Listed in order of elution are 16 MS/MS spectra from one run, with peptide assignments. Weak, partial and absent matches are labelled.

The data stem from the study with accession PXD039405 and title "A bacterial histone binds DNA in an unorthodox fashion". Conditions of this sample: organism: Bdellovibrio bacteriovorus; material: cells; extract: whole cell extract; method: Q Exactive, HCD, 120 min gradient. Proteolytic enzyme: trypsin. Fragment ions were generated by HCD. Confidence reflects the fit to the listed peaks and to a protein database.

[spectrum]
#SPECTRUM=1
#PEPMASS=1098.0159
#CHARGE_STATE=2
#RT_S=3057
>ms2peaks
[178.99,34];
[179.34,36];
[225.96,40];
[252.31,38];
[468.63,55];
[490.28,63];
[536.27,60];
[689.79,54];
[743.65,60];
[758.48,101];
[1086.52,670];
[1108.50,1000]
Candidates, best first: unknown

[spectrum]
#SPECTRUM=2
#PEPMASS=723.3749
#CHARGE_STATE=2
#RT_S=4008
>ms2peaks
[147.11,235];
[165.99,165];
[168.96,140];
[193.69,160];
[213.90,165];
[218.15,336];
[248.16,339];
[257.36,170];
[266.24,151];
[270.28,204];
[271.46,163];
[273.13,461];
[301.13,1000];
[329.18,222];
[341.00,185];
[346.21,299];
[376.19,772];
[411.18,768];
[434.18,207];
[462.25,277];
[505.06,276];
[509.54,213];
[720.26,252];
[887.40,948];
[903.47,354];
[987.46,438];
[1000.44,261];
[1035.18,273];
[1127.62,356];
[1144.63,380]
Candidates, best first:
- HYQLSEEVIQAK selected as M+1, secure, 99%
Fragment annotation:
- y1, 147.11
- y2, 218.15
- a2, 273.13
- b2, 301.13
- y3-NH3, 329.18
- y3, 346.21
- b3-H2O, 411.18
- b7, 887.40
- y8, 903.47
- y10, 1144.63

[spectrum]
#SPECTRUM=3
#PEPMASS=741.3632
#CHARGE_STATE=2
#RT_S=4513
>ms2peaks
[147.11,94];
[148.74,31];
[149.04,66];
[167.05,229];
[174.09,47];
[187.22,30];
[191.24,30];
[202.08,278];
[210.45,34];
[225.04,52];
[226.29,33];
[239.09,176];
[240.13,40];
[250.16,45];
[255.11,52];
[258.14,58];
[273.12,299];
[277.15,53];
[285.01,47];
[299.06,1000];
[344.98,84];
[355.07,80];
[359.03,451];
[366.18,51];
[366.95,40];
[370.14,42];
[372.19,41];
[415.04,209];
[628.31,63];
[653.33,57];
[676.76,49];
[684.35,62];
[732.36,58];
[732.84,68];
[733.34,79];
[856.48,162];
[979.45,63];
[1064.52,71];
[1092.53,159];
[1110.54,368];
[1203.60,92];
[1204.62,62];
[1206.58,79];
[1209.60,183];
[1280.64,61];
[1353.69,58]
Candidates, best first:
- NSAVTQVEAGLNEK with a sodium ion in place of a proton (+21.982 Da) (unlocalised), probable, 90%
Fragment annotation:
- y1, 147.11
- a2, 174.09
- b2, 202.08
- b3-H2O, 255.11
- y2-H2O, 258.14
- b3, 273.12
- b4, 372.19
- y13^2, 684.35
- p-H2O^2, 732.36
- p-NH3^2, 732.84
- p-NH3^2+i, 733.34
- b10, 979.45
- b11, 1092.53
- y10, 1110.54
- b12, 1206.58
- y11, 1209.60
- y12, 1280.64

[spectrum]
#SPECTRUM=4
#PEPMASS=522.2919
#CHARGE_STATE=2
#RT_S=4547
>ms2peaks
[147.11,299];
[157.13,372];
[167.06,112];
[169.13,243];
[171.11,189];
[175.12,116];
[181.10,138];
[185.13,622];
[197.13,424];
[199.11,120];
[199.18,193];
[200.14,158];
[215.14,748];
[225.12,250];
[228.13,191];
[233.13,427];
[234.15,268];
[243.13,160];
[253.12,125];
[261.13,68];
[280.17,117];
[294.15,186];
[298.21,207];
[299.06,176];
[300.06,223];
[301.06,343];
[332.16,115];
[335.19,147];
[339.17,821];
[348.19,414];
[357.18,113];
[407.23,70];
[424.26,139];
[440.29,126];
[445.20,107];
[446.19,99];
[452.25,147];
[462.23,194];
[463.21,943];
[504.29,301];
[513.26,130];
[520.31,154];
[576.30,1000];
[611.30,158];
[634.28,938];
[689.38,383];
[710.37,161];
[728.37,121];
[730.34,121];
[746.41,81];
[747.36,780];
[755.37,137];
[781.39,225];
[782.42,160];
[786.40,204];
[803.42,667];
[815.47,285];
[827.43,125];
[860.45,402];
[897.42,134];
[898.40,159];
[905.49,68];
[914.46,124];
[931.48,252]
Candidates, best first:
- PTVLEPIM[+15.9949]K, favoured, 75%
- something unlisted, outside chance, 25%
Fragment annotation:
- y1, 147.11
- a2, 171.11
- b2-H2O, 181.10
- b2, 199.11
- b3-H2O, 280.17
- y2, 294.15
- y3, 407.23
- y4-CH4SO, 440.29
- y4, 504.29
- y6, 746.41

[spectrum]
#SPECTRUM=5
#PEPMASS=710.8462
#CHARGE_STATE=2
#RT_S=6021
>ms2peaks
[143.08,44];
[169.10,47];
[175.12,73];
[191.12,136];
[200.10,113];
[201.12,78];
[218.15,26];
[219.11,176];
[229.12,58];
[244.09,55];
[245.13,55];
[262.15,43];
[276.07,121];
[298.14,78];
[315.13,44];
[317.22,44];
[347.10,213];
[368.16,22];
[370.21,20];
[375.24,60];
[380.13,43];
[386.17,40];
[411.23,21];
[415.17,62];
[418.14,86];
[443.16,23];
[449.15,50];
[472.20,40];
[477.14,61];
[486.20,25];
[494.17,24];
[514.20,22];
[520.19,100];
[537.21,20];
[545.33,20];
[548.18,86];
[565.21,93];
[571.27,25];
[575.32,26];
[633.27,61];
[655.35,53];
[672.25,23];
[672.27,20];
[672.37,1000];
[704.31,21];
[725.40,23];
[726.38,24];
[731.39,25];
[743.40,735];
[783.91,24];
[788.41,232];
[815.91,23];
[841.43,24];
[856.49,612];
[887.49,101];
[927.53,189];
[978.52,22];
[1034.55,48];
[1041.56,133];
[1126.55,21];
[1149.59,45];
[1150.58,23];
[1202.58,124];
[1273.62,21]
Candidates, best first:
- FAC[+57.0215]N[+0.9840]ALAPAEISR, probable, 95%
Fragment annotation:
- int. AP, 169.10
- y1, 175.12
- a2, 191.12
- int. IS, 201.12
- b2, 219.11
- y2-NH3, 245.13
- y2, 262.15
- int. C[+57.0215]N[+0.9840], 276.07
- int. PAE, 298.14
- int. AC[+57.0215]N[+0.9840], 347.10
- y3, 375.24
- int. PAEI, 411.23
- int. AC[+57.0215]N[+0.9840]A, 418.14
- b4-NH3, 477.14
- b4, 494.17
- a5, 537.21
- b5-NH3, 548.18
- b5, 565.21
- y5, 575.32
- y6-NH3, 655.35
- y6, 672.37
- y7-H2O, 725.40
- y7-NH3, 726.38
- y7, 743.40
- y8, 856.49
- y9, 927.53
- y11, 1202.58
- y12, 1273.62

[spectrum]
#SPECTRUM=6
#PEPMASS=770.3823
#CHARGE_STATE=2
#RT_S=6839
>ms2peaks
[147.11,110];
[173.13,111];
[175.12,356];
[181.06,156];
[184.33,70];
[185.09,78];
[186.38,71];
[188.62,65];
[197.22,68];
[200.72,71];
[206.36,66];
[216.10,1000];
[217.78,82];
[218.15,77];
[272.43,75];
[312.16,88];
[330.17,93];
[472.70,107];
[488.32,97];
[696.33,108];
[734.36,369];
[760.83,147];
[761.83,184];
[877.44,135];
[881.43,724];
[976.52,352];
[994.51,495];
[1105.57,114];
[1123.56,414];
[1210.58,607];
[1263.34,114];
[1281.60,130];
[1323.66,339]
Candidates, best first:
- SQISEIFANYNPR selected as M+1, secure, 98%
Fragment annotation:
- y1, 175.12
- b2, 216.10
- b3-NH3, 312.16
- int. ISE, 330.17
- y6, 734.36
- y7, 881.43
- y8, 994.51
- y9, 1123.56
- y10, 1210.58
- y11, 1323.66

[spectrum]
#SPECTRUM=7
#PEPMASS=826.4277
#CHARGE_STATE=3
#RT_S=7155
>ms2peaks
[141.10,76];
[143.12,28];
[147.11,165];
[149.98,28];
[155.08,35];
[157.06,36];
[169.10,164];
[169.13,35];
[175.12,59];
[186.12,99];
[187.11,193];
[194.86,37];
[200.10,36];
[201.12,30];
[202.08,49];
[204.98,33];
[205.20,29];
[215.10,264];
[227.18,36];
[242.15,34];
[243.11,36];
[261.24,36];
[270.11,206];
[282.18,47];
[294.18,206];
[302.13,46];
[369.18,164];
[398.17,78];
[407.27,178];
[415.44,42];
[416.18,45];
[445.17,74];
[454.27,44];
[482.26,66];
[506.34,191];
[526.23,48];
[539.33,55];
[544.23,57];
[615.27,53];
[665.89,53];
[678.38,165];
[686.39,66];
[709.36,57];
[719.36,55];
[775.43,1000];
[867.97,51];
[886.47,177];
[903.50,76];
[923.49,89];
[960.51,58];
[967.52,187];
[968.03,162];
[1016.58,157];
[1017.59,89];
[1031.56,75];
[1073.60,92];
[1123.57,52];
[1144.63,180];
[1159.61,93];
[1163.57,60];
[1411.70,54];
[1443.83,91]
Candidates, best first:
- VDSNQAQYELK[+57.0215]QLQPGDVLFK, favoured, 70%
- something unlisted, outside chance, 30%
Fragment annotation:
- y1, 147.11
- int. PG, 155.08
- a2, 187.11
- int. QA, 200.10
- int. SN, 202.08
- b2, 215.10
- int. QL, 242.15
- int. NQ, 243.11
- int. PGD, 270.11
- y2, 294.18
- b3, 302.13
- int. PGDV, 369.18
- b4-H2O, 398.17
- y3, 407.27
- b4, 416.18
- int. DSNQ, 445.17
- int. PGDVL, 482.26
- y4, 506.34
- b5-H2O, 526.23
- b5, 544.23
- b6, 615.27
- y6, 678.38
- y7, 775.43
- y14^2, 867.97
- y8-NH3, 886.47
- y8, 903.50
- y15-NH3^2, 923.49
- y16^2, 967.52
- y9, 1016.58
- y17^2, 1031.56
- y19-NH3^2, 1123.57
- y10, 1144.63

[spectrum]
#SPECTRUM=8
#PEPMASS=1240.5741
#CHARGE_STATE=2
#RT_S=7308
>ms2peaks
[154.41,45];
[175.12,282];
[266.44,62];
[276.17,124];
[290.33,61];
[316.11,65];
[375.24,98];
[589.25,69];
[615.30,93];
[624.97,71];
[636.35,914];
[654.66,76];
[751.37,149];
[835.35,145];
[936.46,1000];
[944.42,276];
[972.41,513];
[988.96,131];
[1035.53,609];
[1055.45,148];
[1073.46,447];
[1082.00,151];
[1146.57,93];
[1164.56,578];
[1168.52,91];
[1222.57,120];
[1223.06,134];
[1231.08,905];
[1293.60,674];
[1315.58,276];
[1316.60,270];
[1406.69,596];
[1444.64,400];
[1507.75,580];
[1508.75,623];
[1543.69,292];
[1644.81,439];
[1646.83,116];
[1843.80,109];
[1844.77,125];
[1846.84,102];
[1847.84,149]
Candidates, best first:
- FGIGEESDHTLEEVGQDFNVTR selected as M+1, secure, 99%
Fragment annotation:
- y1, 175.12
- y2, 276.17
- int. GEE, 316.11
- y3, 375.24
- y5, 636.35
- y6, 751.37
- b8, 835.35
- y8, 936.46
- a9, 944.42
- b9, 972.41
- y9, 1035.53
- b10-H2O, 1055.45
- b10, 1073.46
- y10-H2O, 1146.57
- y10, 1164.56
- b11-H2O, 1168.52
- p-H2O^2, 1231.08
- y11, 1293.60
- b12, 1315.58
- y12, 1406.69
- b13, 1444.64
- y13, 1507.75
- y13+i, 1508.75
- b14, 1543.69
- y14, 1644.81
- b17, 1843.80
- y16, 1846.84
- y16+i, 1847.84

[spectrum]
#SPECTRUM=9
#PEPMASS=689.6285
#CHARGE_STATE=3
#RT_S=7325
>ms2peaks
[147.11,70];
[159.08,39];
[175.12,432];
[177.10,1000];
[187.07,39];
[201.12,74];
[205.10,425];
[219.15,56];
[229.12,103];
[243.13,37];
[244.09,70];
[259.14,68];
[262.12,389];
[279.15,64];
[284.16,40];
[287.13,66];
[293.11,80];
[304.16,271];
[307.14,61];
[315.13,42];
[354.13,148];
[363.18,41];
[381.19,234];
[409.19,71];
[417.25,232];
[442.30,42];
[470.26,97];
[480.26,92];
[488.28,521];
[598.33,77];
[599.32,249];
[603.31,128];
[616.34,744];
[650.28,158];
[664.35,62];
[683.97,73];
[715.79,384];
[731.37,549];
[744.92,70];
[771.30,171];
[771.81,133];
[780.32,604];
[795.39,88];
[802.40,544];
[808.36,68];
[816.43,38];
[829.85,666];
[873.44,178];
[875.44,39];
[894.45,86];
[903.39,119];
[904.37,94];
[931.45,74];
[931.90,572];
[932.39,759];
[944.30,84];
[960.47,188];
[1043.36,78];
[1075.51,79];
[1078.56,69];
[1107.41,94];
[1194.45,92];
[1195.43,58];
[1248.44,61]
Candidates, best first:
- GFGFVEMSDDSAADQAIER + a sodium ion in place of a proton (+21.982 Da) (site open), probable, 90%
Fragment annotation:
- int. SA, 159.08
- y1, 175.12
- a2, 177.10
- int. AD, 187.07
- int. VE-CO, 201.12
- b2, 205.10
- int. VE, 229.12
- int. IE, 243.13
- int. DQ, 244.09
- b3, 262.12
- y2-NH3, 287.13
- y2, 304.16
- int. ADQ, 315.13
- a4, 381.19
- b4, 409.19
- y3, 417.25
- y4, 488.28
- y5-H2O, 598.33
- y5-NH3, 599.32
- y5, 616.34
- y12^2, 650.28
- y13^2, 715.79
- y6, 731.37
- y14^2, 780.32
- y7, 802.40
- y15^2, 829.85
- y8, 873.44
- y16^2, 903.39
- y17^2, 931.90
- y17^2+i, 932.39
- y9, 960.47
- y10, 1075.51
- b10, 1107.41

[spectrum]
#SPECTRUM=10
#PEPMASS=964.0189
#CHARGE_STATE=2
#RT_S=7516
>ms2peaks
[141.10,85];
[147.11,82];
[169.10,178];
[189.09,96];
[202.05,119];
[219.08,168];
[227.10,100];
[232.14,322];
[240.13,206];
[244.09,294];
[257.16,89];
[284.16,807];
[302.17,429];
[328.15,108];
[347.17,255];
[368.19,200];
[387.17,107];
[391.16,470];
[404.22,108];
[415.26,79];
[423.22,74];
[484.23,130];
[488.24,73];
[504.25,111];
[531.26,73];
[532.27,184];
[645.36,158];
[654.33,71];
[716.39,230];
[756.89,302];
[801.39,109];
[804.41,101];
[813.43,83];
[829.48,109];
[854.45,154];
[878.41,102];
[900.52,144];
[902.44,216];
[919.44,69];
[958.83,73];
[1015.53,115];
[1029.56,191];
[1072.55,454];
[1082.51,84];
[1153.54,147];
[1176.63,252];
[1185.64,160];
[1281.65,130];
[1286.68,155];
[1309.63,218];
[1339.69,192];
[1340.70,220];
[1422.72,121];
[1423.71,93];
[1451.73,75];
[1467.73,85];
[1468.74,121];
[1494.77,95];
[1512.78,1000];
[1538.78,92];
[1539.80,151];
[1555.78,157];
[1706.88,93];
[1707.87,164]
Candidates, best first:
- STILPETIGLTFAVHN[+0.9840]GR, secure, 99%
Fragment annotation:
- b2, 189.09
- int. PE, 227.10
- y2, 232.14
- b3-H2O, 284.16
- b3, 302.17
- int. PET, 328.15
- y3, 347.17
- b4, 415.26
- y4, 484.23
- y6, 654.33
- y14^2, 756.89
- y7, 801.39
- y15^2, 813.43
- y8, 902.44
- y9, 1015.53
- y10, 1072.55
- y11, 1185.64
- y12, 1286.68
- y14-H2O, 1494.77
- y14, 1512.78

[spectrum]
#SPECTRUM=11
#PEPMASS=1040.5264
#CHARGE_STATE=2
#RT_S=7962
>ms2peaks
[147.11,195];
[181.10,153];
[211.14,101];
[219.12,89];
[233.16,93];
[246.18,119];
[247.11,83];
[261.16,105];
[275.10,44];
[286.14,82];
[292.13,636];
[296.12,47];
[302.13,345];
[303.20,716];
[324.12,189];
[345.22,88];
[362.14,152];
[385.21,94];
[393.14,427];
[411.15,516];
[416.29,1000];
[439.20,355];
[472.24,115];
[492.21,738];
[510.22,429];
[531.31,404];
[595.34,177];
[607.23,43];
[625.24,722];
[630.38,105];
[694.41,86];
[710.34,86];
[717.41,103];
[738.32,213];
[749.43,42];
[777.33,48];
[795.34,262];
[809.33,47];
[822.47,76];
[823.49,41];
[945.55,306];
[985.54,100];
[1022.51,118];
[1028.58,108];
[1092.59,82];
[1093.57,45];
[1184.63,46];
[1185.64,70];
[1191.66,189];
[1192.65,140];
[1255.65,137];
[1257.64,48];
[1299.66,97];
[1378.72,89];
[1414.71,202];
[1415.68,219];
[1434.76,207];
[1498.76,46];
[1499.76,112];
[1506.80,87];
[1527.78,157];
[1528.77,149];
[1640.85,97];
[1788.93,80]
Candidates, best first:
- YQFLLDDAQYQVSTFIK selected as M+1, secure, 99%
Fragment annotation:
- y1, 147.11
- b2-NH3, 275.10
- b2, 292.13
- b3, 439.20
- y5, 595.34
- y6, 694.41
- y7, 822.47
- y8, 985.54
- y10, 1184.63
- y10+i, 1185.64
- y11, 1299.66
- y13, 1527.78
- y14, 1640.85

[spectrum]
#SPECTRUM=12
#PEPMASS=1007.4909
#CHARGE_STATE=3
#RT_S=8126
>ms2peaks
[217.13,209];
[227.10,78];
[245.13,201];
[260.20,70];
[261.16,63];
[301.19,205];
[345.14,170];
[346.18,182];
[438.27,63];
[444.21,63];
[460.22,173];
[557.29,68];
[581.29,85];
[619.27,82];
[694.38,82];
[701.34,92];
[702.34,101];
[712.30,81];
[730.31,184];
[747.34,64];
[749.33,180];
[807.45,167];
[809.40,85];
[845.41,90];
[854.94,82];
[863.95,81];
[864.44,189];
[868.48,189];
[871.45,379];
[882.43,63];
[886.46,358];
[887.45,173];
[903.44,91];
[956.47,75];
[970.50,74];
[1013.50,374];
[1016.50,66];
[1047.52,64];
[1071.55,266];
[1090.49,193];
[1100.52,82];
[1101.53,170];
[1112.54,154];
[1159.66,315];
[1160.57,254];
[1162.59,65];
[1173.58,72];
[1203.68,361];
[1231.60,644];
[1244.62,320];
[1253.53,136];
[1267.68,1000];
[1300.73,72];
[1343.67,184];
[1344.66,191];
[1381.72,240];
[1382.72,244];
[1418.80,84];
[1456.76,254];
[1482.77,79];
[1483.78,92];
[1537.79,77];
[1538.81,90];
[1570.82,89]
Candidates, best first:
- DKTELEGLPETYQANVAFGFDLSAFEK selected as M+1, probable, 90%
Fragment annotation:
- b2-NH3, 227.10
- y5, 581.29
- int. PETYQ, 619.27
- y6, 694.38
- y7, 809.40
- b15^2, 845.41
- b8, 886.46
- y8, 956.47
- y9, 1013.50
- b10, 1112.54
- y10, 1160.57
- y11, 1231.60

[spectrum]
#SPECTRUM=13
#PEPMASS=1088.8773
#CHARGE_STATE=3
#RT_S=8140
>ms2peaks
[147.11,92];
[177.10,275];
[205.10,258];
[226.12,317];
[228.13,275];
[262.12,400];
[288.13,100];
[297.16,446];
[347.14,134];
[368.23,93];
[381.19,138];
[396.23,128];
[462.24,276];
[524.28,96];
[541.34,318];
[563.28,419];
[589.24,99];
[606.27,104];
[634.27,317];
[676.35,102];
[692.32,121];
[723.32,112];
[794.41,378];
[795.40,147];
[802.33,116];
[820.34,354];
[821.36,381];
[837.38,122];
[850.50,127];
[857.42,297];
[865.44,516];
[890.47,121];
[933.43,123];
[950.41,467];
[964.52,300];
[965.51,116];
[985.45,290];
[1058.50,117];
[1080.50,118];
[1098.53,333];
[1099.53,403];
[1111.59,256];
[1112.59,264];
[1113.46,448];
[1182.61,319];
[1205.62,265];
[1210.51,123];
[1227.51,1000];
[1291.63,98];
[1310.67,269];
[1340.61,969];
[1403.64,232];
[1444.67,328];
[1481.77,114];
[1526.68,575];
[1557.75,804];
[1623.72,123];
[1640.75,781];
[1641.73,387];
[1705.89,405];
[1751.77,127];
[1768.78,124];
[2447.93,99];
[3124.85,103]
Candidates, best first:
- MGSAIGGGDFTEHALIPQAVQAFVAGNSFELK selected as M+2, probable, 90%
Fragment annotation:
- y1, 147.11
- int. IGG, 228.13
- int. PQA, 297.16
- b4, 347.14
- int. PQAV, 396.23
- y7, 794.41
- y8, 865.44
- y9, 964.52
- y10, 1111.59
- y10+i, 1112.59
- y11, 1182.61
- y12, 1310.67
- b15, 1444.67
- b16, 1557.75
- y16, 1705.89

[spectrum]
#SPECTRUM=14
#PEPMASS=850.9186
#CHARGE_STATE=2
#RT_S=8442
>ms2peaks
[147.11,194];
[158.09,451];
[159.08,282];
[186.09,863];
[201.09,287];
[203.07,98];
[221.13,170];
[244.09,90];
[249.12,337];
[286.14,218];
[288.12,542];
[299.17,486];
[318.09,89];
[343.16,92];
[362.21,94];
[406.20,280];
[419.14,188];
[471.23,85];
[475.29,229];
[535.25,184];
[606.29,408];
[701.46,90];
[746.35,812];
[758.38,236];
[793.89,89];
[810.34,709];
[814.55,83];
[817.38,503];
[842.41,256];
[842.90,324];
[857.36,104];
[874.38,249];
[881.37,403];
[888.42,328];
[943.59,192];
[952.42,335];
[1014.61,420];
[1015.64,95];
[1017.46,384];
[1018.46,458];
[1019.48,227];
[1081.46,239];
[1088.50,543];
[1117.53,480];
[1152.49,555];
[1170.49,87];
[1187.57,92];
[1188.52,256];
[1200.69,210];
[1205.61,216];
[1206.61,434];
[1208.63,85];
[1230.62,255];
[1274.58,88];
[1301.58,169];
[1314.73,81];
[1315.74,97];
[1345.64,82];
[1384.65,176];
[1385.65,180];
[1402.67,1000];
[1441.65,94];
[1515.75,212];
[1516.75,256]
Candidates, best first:
- NAIGDIVSMFEANGLK with a sodium ion in place of a proton (+21.982 Da) (unlocalised), probable, 90%
Fragment annotation:
- y1, 147.11
- a2, 158.09
- b2, 186.09
- int. IGD, 286.14
- b3, 299.17
- b5, 471.23
- y14^2, 758.38
- y15^2, 793.89
- p-NH3^2, 842.41
- y9, 1018.46
- y10, 1117.53
- y11, 1230.62
- y12, 1345.64
- b13, 1384.65
- y13-NH3, 1385.65
- y13, 1402.67
- b14, 1441.65
- y14, 1515.75
- y14+i, 1516.75

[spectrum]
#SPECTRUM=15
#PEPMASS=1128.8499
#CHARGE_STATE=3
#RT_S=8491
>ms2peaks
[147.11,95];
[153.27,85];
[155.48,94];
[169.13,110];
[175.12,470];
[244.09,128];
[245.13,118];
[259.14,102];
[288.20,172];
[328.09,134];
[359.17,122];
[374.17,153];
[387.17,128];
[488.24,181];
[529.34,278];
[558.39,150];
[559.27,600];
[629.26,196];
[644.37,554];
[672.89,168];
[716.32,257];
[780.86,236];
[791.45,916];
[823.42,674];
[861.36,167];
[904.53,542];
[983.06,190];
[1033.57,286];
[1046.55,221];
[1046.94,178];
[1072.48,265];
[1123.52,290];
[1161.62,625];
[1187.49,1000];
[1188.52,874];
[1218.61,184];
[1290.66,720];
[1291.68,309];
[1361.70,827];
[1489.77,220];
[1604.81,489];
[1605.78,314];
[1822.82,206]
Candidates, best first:
- RPSM[+15.9949]APPGFDDPFESMDQAEQEIFDQLLR selected as M+2, secure, 98%
Fragment annotation:
- y1, 175.12
- int. DQ, 244.09
- int. PF, 245.13
- y2, 288.20
- int. PFE, 374.17
- b4, 488.24
- y4, 529.34
- b5, 559.27
- int. PPGFDD, 629.26
- y5, 644.37
- b13^2, 716.32
- b14^2, 780.86
- y6, 791.45
- y7, 904.53
- y8, 1033.57
- b19^2, 1046.94
- b10, 1072.48
- b11-CH4SO, 1123.52
- y9, 1161.62
- y10, 1290.66
- y11, 1361.70
- y12, 1489.77
- y13, 1604.81

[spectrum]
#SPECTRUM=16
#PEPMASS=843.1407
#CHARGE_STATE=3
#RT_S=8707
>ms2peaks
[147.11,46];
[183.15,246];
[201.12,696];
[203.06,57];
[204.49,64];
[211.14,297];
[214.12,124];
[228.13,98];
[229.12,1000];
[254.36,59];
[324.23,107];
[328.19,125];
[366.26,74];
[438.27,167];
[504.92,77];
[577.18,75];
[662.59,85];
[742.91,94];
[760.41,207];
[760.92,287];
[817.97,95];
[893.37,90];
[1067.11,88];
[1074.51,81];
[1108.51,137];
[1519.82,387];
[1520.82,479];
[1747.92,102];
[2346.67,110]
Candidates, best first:
- DLVEPILNLPFGSHFFLEVVLK selected as M+1, uncertain, 60%
- something unlisted, uncertain, 40%
Fragment annotation:
- y1, 147.11
- int. PI-CO, 183.15
- a2, 201.12
- int. PI, 211.14
- int. LN, 228.13
- b2, 229.12
- int. PIL, 324.23
- b3, 328.19
- int. PILN, 438.27
- y13^2, 760.41
- y13, 1519.82
- y13+i, 1520.82